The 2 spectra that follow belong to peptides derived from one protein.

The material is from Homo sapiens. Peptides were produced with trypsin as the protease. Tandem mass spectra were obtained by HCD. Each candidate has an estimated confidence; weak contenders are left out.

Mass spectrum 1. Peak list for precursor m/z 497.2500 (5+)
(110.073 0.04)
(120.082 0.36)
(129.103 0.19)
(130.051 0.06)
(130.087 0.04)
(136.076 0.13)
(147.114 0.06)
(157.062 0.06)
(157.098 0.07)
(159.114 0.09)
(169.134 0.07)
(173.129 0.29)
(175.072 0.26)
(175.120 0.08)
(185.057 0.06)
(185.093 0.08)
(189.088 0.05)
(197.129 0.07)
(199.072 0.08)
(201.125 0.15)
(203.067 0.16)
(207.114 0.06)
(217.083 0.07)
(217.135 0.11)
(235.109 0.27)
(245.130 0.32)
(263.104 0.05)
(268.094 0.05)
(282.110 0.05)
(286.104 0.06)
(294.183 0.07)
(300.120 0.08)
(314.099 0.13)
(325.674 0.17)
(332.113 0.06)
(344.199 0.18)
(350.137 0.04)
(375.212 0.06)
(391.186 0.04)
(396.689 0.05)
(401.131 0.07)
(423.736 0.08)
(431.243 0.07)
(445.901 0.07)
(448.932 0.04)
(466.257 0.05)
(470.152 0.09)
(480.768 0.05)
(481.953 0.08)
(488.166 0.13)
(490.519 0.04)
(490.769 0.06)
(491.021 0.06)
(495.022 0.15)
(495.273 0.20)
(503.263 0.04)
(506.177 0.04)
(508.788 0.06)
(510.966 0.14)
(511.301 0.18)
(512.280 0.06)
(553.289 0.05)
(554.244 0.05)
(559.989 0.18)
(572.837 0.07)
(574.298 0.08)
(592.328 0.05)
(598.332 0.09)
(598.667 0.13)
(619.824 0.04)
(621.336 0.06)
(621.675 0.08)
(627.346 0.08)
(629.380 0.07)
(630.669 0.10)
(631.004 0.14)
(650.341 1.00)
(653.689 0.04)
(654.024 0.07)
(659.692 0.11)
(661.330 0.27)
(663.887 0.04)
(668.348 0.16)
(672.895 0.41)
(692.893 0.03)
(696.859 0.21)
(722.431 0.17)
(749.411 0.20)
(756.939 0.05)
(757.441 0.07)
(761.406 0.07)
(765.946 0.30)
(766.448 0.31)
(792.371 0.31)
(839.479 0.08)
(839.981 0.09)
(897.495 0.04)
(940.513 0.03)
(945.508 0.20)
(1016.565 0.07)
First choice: DSESSPSDFSVSLKASGKNKHFK (secure)
Fragment matches:
ion	m/z
y1	147.114
y2	294.183
y3	431.243
y9	1016.565
y9++	508.788
y10++	572.837
y11++	629.380
y12++	672.895
y12+++	448.932
y13++	722.431
y13+++	481.953
y14++	765.946
y14+++	510.966
y15++	839.479
y15+++	559.989
y16+++	598.332
y17++	940.513
y17+++	627.346
y18+++	659.692
b2	203.067
b3	332.113
b5	506.177
y1-H2O	129.103
y1-NH3	130.087
y12-H2O++	663.887
y14-H2O++	756.939
y14-NH3++	757.441
b2-H2O	185.057
b3-H2O	314.099
b4-H2O	401.131
b5-H2O	488.166
a2	175.072
int PSD-H2O	282.110
int PSD	300.120
int SDF	350.137
H immonium	110.073
F immonium	120.082
y14+++ isotope	511.301
y16+++ isotope	598.667
y14++ isotope	766.448
y15++ isotope	839.981

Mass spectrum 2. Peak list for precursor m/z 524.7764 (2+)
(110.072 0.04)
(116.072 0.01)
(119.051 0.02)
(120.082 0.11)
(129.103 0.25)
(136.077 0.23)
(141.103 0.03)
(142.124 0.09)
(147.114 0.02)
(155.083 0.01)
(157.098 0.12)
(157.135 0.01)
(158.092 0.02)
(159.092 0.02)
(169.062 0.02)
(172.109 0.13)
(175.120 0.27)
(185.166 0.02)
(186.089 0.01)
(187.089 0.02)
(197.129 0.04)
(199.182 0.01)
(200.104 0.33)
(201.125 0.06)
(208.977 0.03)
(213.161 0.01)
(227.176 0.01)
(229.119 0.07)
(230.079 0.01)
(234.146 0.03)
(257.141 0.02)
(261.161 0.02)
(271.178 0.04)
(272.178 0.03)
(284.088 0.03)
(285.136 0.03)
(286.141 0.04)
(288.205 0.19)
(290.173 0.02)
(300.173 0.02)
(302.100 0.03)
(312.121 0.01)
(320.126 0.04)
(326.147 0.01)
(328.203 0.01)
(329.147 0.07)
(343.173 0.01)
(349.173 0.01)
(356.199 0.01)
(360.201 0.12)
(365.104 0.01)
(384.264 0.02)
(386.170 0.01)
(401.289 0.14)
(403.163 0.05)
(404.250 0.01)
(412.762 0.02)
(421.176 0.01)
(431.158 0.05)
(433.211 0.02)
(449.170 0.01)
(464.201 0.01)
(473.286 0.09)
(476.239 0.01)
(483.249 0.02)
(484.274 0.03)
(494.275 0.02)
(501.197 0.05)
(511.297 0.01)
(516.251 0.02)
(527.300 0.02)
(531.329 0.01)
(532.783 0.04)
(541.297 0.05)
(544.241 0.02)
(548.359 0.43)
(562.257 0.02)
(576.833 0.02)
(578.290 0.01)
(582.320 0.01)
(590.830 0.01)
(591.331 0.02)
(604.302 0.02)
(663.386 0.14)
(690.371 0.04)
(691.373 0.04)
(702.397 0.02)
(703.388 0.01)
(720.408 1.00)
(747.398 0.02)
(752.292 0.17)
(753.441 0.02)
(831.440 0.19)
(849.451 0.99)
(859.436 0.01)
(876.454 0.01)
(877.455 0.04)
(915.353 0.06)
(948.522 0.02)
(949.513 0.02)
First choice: [Carbamyl]-GVEGDFLIR (secure)
Fragment matches:
ion	m/z
y1	175.120
y2	288.205
y3	401.289
y4	548.359
y5	663.386
y6	720.408
y7	849.451
y8	948.522
b2	200.104
b3	329.147
b4	386.170
b5	501.197
y1-NH3	158.092
y2-NH3	271.178
y3-NH3	384.264
y4-NH3	531.329
y6-H2O	702.397
y6-NH3	703.388
y7-H2O	831.440
a2	172.109
int LI-CO	199.182
int VE-CO	201.125
int LI	227.176
int VE	229.119
int FL	261.161
int EGD-H2O	284.088
int VEG	286.141
int EGD	302.100
int GDF	320.126
int GDFL	433.211
int EGDF	449.170
F immonium	120.082

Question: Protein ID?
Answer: Cytoplasmic protein NCK2 (NCK2, O43639).

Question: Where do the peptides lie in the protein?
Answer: GVEGDFLIR (303-311), DSESSPSDFSVSLKASGKNKHFK (312-334).

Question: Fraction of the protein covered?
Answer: 32 of 380 residues (8%).